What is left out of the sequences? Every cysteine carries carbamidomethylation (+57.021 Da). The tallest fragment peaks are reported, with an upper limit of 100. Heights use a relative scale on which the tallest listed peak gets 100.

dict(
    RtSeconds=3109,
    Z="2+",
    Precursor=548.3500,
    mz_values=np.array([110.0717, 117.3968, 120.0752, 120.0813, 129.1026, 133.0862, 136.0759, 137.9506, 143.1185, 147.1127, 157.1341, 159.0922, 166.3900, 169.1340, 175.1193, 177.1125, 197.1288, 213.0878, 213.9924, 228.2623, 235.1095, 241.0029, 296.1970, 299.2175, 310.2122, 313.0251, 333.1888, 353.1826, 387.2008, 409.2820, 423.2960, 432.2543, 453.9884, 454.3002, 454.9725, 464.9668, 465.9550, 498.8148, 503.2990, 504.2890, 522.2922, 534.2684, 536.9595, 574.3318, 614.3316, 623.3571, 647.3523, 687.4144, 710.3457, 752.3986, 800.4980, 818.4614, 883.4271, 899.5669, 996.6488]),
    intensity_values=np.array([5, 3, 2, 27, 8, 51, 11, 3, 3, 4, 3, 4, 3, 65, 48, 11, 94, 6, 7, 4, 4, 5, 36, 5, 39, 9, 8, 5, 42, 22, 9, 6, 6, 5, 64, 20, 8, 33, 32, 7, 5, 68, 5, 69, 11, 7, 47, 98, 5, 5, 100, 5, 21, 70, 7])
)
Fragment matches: 175.1193 [y1 +R], 333.1888 [y3 +GT], 432.2543 [y4 +V], 503.2990 [y5 +A], 574.3318 [y6 +A], 687.4144 [y7 +I], 800.4980 [y8 +I], 899.5669 [y9 +V], 498.8148 [y10²⁺ +P], 197.1288 [b2 +VP], 296.1970 [b3 +V], 409.2820 [b4 +I], 169.1340 [a2], 310.2122 [int PVI], 423.2960 [int PVII]
Sequence: VPVIIAAVGTR
Conf.: confident
Molecular formula: C50H90N14O13 | Theoretical neutral mass: 1094.6812 Da | Share of listed intensity explained: 58% | Source protein: Rho-related BTB domain-containing protein 3 (RHOBTB3, O94955) | Precursor neutral mass: 1094.685 Da | Order not fixed by the main ion series: G9-T10

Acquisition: Sample from Homo sapiens. MS2 fragmentation method: HCD.